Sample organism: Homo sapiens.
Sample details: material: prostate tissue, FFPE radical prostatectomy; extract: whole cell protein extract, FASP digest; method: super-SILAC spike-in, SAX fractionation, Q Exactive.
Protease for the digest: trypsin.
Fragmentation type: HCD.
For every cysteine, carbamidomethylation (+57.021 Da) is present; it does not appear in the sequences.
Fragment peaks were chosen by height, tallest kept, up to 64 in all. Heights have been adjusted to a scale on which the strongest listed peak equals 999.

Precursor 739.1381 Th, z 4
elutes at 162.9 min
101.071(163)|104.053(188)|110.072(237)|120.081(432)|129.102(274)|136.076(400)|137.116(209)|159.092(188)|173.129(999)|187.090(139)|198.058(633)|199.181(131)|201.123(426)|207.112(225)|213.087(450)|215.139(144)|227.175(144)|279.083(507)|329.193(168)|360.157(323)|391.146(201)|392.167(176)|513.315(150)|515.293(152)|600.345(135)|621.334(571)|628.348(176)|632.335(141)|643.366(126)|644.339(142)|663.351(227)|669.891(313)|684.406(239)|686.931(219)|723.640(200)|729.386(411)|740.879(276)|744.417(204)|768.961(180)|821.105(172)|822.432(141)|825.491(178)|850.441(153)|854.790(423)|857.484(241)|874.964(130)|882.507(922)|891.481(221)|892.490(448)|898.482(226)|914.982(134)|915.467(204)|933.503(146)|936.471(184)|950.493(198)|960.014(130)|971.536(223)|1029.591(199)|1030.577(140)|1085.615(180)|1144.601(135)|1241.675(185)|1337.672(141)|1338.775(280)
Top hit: MM[Oxidation]ITSQDVLHSWAVPTLGLKTDAIPGR (prob. 65%) / M[Oxidation]MITSQDVLHSWAVPTLGLKTDAIPGR (prob. 20%)
These differ only in where the modification sits.
Species: Homo sapiens | Observed mass: 2952.523 Da
Explained peaks for the first candidate: 101.071 (Q immonium), 104.053 (M immonium), 110.072 (H immonium), 159.092 (W immonium), 279.083 (b2), 329.193 (y3), 392.167 (b3), 513.315 (y5), 628.348 (y6), 669.891 (y13++), 729.386 (y7), 821.105 (y23+++), 854.790 (y24+++), 857.484 (y8), 892.490 (y25+++), 1338.775 (y13)